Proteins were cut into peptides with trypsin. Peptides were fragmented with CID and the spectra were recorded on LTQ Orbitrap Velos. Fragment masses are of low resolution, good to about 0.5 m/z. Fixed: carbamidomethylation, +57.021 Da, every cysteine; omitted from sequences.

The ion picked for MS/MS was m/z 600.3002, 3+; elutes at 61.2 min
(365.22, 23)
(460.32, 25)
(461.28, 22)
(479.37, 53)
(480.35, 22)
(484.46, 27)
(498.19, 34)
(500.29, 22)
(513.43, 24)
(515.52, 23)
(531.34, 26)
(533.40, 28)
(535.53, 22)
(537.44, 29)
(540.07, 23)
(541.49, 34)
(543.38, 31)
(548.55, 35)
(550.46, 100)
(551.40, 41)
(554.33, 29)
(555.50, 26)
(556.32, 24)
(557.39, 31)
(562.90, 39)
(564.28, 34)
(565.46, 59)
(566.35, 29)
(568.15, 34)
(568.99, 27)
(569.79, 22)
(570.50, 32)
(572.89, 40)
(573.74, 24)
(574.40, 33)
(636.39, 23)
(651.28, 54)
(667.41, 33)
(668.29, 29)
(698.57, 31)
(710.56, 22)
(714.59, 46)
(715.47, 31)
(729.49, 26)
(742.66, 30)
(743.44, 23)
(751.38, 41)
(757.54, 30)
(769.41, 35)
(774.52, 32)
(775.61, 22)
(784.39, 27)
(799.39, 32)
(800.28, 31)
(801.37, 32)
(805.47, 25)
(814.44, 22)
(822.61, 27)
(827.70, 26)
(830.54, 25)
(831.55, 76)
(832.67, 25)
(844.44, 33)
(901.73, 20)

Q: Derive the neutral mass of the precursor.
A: 1797.879 Da = 3 × (m/z − 1.00728).

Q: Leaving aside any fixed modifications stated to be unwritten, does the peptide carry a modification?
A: Yes, a heavy SILAC label on K11 and a heavy SILAC label on K16.

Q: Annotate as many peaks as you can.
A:
  479.37 y5
  729.49 y7 +NK(+8.01)
  844.44 y8 +D
  774.52 y14++
  831.55 y15++ +N
  498.19 b4
  769.41 b7 +IGT
  365.22 b3-H2O or y7++
  651.28 y12++ or b6-NH3
  480.35 y5 iso1

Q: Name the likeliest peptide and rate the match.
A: HNMDIGTWDNK(+8.01)GPVAK(+8.01), probability 99%